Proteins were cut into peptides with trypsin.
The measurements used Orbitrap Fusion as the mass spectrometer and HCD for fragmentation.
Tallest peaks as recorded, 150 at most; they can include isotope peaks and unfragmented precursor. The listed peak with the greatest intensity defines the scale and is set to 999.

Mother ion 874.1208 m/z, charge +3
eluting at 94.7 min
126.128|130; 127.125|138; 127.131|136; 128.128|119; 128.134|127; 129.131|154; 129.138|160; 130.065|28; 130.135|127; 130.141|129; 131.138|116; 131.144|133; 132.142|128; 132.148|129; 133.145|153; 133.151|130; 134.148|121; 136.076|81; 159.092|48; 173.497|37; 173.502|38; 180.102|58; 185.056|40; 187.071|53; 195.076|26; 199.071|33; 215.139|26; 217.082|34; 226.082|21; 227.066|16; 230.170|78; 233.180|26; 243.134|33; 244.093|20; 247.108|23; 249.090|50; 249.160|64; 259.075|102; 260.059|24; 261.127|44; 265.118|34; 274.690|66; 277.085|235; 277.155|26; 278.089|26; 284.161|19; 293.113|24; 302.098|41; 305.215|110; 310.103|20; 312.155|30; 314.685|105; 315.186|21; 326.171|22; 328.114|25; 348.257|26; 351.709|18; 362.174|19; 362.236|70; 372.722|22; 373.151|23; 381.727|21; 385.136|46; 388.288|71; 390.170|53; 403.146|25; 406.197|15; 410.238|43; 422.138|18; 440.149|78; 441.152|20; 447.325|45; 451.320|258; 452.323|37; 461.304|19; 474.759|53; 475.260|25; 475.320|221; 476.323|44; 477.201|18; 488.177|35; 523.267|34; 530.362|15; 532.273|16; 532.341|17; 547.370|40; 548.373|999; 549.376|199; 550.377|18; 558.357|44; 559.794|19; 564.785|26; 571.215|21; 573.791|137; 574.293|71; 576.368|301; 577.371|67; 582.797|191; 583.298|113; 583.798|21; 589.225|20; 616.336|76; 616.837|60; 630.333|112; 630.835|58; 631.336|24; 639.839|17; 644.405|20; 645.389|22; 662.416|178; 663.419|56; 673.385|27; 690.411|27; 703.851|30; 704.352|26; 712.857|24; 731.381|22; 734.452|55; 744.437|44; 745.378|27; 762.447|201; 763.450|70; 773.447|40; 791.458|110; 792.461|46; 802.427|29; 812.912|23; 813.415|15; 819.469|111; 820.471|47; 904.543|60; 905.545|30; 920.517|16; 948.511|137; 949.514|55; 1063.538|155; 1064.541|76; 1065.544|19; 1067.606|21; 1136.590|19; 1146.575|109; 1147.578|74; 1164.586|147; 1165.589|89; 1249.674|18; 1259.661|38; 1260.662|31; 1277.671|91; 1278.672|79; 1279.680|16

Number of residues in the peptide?
It has 17 residues.

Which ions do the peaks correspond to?
126.128 = tag reporter | 127.125 = tag reporter | 127.131 = tag reporter | 128.128 = tag reporter | 128.134 = tag reporter | 129.131 = tag reporter | 129.138 = tag reporter | 130.135 = tag reporter | 130.141 = tag reporter | 131.138 = tag reporter | 131.144 = tag reporter | 132.142 = tag reporter | 132.148 = tag reporter | 133.145 = tag reporter | 133.151 = tag reporter | 134.148 = tag reporter | 136.076 = immonium Y | 159.092 = immonium W | 187.071 = internal GE | 199.071 = internal DT-H2O | 215.139 = internal IT | 217.082 = internal DT | 226.082 = internal EN-H2O | 243.134 = internal LE | 244.093 = internal EN | 249.090 = internal M[+15.9949]E-CO | 249.160 = internal YL-CO | 259.075 = internal M[+15.9949]E-H2O | 261.127 = internal LM[+15.9949] | 265.118 = internal EY-CO | 274.690 = y2²⁺ | 277.085 = internal M[+15.9949]E | 277.155 = internal YL | 278.089 = internal M[+15.9949]E isotope | 293.113 = internal EY | 302.098 = internal GED | 305.215 = intact tag | 362.174 = internal TLM[+15.9949] | 362.236 = b1 | 373.151 = internal WGE | 390.170 = internal LM[+15.9949]E | 403.146 = internal GEDT | 406.197 = internal EYL | 422.138 = internal M[+15.9949]EY-H2O | 440.149 = internal M[+15.9949]EY | 441.152 = internal M[+15.9949]EY isotope | 447.325 = a2 | 451.320 = y1 | 452.323 = y1 isotope | 475.320 = b2 | 476.323 = b2 isotope | 477.201 = internal DTLM[+15.9949] | 488.177 = internal WGED | 530.362 = y2-H2O | 548.373 = y2 | 549.376 = y2 isotope | 550.377 = y2 2nd isotope | 558.357 = b3-H2O | 576.368 = b3 | 577.371 = b3 isotope | 644.405 = y3-H2O | 645.389 = y3-NH3 | 662.416 = y3 | 663.419 = y3 isotope | 734.452 = a4 | 744.437 = b4-H2O | 762.447 = b4 | 763.450 = b4 isotope | 773.447 = y4-H2O | 791.458 = y4 | 792.461 = y4 isotope | 819.469 = b5 | 820.471 = b5 isotope | 904.543 = y5 | 905.545 = y5 isotope | 920.517 = a6 | 948.511 = b6 | 949.514 = b6 isotope | 1063.538 = b7 | 1064.541 = b7 isotope | 1065.544 = b7 2nd isotope | 1067.606 = y6 | 1136.590 = a8 | 1146.575 = b8-H2O | 1147.578 = b8-H2O isotope | 1164.586 = b8 | 1165.589 = b8 isotope | 1249.674 = a9 | 1259.661 = b9-H2O | 1260.662 = b9-H2O isotope | 1277.671 = b9 | 1278.672 = b9 isotope | 1279.680 = y8-CH4SO

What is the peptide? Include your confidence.
[+304.2071]-GITWGEDTLM[+15.9949]EYLENPK[+304.2071], probability 0.99

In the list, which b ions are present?
b1, b2, b3, b4, b5, b6, b7, b8 and b9.